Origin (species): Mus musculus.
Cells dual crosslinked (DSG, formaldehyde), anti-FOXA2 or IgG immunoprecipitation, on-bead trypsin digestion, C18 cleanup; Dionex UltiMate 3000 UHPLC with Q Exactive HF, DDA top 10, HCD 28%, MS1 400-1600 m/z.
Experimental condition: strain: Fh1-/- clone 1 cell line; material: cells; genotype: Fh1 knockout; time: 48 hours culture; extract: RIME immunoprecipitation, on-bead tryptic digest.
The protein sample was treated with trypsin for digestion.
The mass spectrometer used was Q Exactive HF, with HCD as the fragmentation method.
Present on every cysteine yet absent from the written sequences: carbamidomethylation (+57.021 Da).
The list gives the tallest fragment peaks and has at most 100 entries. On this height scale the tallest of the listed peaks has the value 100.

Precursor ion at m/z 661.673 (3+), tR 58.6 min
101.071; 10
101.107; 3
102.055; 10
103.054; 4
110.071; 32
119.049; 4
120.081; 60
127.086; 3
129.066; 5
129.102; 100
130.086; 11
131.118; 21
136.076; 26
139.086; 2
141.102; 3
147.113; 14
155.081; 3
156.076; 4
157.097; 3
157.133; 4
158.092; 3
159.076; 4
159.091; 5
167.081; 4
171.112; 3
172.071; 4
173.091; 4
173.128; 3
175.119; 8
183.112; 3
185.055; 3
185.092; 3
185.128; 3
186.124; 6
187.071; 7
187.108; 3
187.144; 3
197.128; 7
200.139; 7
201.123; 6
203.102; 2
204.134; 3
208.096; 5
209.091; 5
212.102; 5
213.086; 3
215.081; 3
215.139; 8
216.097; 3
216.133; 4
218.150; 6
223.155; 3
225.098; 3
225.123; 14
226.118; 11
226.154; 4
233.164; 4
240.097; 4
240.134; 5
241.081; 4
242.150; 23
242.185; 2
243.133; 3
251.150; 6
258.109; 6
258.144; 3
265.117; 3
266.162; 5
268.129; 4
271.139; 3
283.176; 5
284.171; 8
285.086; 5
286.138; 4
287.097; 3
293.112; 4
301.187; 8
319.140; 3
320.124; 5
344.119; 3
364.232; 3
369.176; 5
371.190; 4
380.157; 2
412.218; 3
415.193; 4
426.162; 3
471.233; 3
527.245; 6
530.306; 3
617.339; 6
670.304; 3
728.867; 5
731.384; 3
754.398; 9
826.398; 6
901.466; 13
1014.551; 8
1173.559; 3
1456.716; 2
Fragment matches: 101.071 imm Q, 101.107 imm K, 102.055 imm E, 110.071 imm H, 120.081 imm F, 129.102 y1-18, 130.086 y1-17, 147.113 y1, 225.123 b2-17, 242.150 b2, 266.162 y2-18, 268.129 EGV-18 internal, 271.139 GNV internal, 284.171 y2, 286.138 EGV internal, 287.097 N[Deamidated]GN internal, 344.119 GN[Deamidated]GN internal, 371.190 b3, 471.233 HSFV internal, 530.306 y4, 617.339 y5, 728.867 y13^2+, 754.398 y6, 901.466 y7, 1014.551 y8
Best match: IQEGVGN[Deamidated]GNVLFHSFVHK, 80%; or IQEGVGNGN[Deamidated]VLFHSFVHK, 15%
Species: Mus musculus